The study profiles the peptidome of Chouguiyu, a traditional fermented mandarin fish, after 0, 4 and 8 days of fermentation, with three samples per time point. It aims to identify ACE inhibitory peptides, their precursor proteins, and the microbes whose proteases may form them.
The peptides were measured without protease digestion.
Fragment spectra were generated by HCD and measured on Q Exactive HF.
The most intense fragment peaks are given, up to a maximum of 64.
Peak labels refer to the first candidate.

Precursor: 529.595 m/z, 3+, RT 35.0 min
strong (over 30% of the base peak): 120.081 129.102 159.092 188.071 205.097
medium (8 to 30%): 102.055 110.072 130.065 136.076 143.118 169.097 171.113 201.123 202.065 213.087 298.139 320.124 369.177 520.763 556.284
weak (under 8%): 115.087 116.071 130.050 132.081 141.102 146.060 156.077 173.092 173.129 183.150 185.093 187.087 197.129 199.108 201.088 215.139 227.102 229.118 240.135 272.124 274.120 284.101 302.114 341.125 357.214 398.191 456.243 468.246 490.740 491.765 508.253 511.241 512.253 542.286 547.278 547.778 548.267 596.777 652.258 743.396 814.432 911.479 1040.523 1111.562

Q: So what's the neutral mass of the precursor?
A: Evaluating 3 × (m/z − 1.00728) gives 1585.763 Da.

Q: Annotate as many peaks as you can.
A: 102.055 = E immonium | 159.092 = W immonium | 187.087 = y1-H2O | 205.097 = y1 | 240.135 = b2-H2O | 272.124 = int(AEA) | 298.139 = int(EPA) | 302.114 = y2-H2O | 320.124 = y2 | 357.214 = b3 | 369.177 = int(PAEA) | 456.243 = b8++ | 468.246 = int(PAEAV) | 512.253 = b9-NH3++ | 520.763 = b9++ | 547.278 = b10-H2O++ | 547.778 = b10-NH3++ | 556.284 = b10++ | 743.396 = b6 | 911.479 = b8 | 1040.523 = b9 | 1111.562 = b10

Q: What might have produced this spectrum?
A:
#1 KEVKEEPAEAVGDW (very high)